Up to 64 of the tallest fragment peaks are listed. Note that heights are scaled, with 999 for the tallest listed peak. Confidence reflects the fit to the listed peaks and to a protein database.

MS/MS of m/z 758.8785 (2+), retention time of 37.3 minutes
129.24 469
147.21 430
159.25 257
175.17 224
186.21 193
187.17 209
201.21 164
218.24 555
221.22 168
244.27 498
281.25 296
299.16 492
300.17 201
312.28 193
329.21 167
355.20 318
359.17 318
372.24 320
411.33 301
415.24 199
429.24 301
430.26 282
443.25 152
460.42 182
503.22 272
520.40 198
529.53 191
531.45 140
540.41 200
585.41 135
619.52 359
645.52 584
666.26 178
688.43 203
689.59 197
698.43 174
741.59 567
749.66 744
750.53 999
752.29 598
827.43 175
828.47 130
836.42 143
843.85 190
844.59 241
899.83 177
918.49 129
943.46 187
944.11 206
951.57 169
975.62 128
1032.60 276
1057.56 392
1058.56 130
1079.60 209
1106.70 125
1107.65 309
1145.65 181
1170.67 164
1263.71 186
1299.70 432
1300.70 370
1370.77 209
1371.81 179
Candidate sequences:
1) [+26.0157]-RLDTGEETELEAK - 35%
2) something unlisted - 65%
Neutral mass: 1515.742 Da
Peak assignments:
y1-18	129.24
y1	147.21
y2-17	201.21
y2	218.24
y3-18	329.21
b3	411.33
y4-17	443.25
y4	460.42
y9^2	503.22
b9^2	529.53
b6	698.43
precursor-18^2	749.66
b7	827.43
b9	1057.56
b9 M+1	1058.56
y10	1106.70
b10	1170.67
b11	1299.70
b11 M+1	1300.70
b12	1370.77
b12 M+1	1371.81

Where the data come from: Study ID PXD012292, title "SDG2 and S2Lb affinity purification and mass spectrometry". Organism of origin: Arabidopsis thaliana. Conditions of this sample: material: seedlings; time: 10 days old. Proteins were digested with trypsin. Run on Orbitrap Fusion. Fragment tolerance: 0.5 m/z.